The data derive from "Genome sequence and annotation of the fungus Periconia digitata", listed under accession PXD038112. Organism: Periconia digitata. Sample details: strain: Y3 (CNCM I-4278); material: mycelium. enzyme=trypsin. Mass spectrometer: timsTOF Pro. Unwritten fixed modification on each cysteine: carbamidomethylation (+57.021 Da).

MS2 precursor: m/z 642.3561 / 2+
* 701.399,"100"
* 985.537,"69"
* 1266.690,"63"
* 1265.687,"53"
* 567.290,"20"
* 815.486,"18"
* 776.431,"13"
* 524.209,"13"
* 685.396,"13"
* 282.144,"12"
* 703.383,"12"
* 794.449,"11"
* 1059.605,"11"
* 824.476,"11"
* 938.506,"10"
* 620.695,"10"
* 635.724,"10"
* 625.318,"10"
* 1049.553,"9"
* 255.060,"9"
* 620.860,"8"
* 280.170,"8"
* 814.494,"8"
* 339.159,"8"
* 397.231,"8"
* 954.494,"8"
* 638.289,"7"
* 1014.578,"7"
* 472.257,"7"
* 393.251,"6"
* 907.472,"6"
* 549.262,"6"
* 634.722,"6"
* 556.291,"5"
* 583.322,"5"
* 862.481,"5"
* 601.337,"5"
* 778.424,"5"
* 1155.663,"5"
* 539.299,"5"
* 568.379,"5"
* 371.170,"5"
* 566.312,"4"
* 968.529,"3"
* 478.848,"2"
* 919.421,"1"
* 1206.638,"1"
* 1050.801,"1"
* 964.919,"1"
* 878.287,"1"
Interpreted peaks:
b(3)-NH3+ 282.144
b(6)+ 583.322
y(6)+ 701.399
b(8)-NH3+ 776.431
y(7)+ 814.494
y(9)-NH3+ 968.529
y(9)+ 985.537
b(10)-NH3+ 1049.553
y(11)+ 1155.663
Likeliest peptide: QGLGNLPICIAK (confidence 90%)
Formula: C56H98N16O16S; Monoisotopic mass: 1282.7067 Da; Mass error: -7.1 ppm; Matched intensity: 36%; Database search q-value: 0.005; Protein: C-1-tetrahydrofolate synthase, cytoplasmic (PDIGIT_LOCUS15398, A0A9W4UXH0); Location: 938-949; Protein's organism: Periconia digitata; Precursor neutral mass: 1282.698 Da; Order not shown by the fragments: G2-L3, G4-N5, P7-K12